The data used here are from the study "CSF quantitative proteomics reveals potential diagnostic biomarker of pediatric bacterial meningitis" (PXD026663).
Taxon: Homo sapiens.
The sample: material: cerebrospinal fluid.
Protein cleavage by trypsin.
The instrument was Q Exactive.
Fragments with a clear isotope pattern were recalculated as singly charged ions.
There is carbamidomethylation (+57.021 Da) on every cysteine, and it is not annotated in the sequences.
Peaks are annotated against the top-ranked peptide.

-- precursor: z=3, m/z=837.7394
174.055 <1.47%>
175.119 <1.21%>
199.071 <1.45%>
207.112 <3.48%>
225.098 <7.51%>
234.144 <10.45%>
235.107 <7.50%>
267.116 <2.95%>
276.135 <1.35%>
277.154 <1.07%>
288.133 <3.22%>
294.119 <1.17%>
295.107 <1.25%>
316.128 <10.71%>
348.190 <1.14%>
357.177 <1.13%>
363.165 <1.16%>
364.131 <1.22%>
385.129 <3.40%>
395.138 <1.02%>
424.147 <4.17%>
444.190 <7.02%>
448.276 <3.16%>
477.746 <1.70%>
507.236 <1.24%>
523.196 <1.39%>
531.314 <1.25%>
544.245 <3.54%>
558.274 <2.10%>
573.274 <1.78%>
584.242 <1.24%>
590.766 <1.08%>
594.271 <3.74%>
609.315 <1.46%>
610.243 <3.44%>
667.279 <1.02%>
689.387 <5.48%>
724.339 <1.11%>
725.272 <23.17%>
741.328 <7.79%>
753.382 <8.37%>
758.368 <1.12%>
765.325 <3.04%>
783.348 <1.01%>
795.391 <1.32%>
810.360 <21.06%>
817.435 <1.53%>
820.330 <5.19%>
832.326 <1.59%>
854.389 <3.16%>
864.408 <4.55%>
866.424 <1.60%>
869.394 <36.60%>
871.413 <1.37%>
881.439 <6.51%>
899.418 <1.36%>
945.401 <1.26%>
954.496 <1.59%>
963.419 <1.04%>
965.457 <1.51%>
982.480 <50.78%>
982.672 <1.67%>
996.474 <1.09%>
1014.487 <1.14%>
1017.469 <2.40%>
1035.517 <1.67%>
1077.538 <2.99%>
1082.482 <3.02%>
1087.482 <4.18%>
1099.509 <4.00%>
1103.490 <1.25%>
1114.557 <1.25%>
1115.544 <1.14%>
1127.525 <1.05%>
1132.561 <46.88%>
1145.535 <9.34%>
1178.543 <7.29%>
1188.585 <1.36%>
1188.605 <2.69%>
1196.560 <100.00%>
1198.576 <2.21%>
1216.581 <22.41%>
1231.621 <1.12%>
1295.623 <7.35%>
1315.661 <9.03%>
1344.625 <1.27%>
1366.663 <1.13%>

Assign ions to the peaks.
1196.560: y10
982.480: b8
1132.561: y10-CH4SO
869.394: b7
1216.581: b10
316.128: internal-PW(diox)
234.144: y2
1145.535: b9
1315.661: b11
753.382: y7
741.328: b6
235.107: internal-SF
1295.623: y11
1178.543: y10-H2O
444.190: internal-PW(diox)Q
881.439: y8
864.408: y8-NH3
1099.509: y9
594.271: b5
207.112: internal-SF-CO
288.133: internal-PW(diox)-CO
448.276: y4
1082.482: y9-NH3
1198.576: b10-H2O
573.274: b9++
817.435: y8-CH4SO
965.457: b8-NH3
523.196: internal-CSFQ
871.413: b14-NH3++
1188.585: a10
899.418: b15-H2O++
276.135: internal-FQ
531.314: y5-CH4SO
507.236: b4
363.165: internal-SFQ
348.190: internal-IYA
1366.663: y12
277.154: internal-IY
1127.525: b9-H2O
395.138: internal-FCS

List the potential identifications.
{"KAFCSFQIYAVPW(diox)QGTM(ox)TLSK": "very likely"}

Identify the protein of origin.
Cystatin-C (CST3, P01034), residues 120 to 140.

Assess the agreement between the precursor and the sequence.
The theoretical value, m/z 837.7397, yields a relative error of -0.4 ppm.

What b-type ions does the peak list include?
b4, b5, b6, b7, b8, b9, b10 and b11.

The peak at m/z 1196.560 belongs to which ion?
The peak at m/z 1196.560 is the ion y10, which here means the last 10 residues (PWQGTMTLSK), charge 1+.